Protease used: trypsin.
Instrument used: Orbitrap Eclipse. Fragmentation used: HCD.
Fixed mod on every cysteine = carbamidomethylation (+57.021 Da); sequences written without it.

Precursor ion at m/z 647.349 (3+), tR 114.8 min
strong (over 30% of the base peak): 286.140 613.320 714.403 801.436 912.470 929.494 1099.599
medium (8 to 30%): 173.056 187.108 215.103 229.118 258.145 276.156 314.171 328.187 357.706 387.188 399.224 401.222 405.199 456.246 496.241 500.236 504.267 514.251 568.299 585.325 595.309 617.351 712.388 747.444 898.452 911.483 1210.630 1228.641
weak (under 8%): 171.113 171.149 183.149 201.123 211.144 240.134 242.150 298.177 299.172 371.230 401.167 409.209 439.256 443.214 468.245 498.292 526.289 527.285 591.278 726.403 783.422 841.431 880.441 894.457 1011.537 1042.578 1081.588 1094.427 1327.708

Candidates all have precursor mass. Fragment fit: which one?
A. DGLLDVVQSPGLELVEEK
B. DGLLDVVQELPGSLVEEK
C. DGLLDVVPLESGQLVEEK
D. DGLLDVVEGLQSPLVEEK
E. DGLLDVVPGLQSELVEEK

Choice D (DGLLDVVEGLQSPLVEEK). Totals of matched b and y ions: 12 for A, 12 for B, 12 for C, 22 for D and 12 for E.

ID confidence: 99%
Interpreted peaks:
- y2, 276.156
- y3, 405.199
- y4, 504.267
- y5, 617.351
- y6, 714.403
- y6²⁺, 357.706
- y7, 801.436
- y7²⁺, 401.222
- y8, 929.494
- y9, 1042.578
- y10, 1099.599
- y11, 1228.641
- y12, 1327.708
- b2, 173.056
- b3, 286.140
- b4, 399.224
- b5, 514.251
- b6, 613.320
- b7, 712.388
- b8, 841.431
- b9, 898.452
- b10, 1011.537
- y3-H2O, 387.188
- y7-H2O, 783.422
- y8-H2O, 911.483
- y8-NH3, 912.470
- y8-H2O²⁺, 456.246
- y10-H2O, 1081.588
- y11-H2O, 1210.630
- b5-H2O, 496.241
- b6-H2O, 595.309
- b9-H2O, 880.441
- a3, 258.145
- a4, 371.230
- a6, 585.325
- internal GL, 171.113
- internal PL-CO, 183.149
- internal DV-CO, 187.108
- internal LD-CO, 201.123
- internal PL, 211.144
- internal DV, 215.103
- internal LD, 229.118
- internal LQ, 242.150
- internal SPL, 298.177
- internal GLQ, 299.172
- internal DVV, 314.171
- internal LDV, 328.187
- internal PLVE, 439.256
- internal DVVE, 443.214
- internal PLVEE, 568.299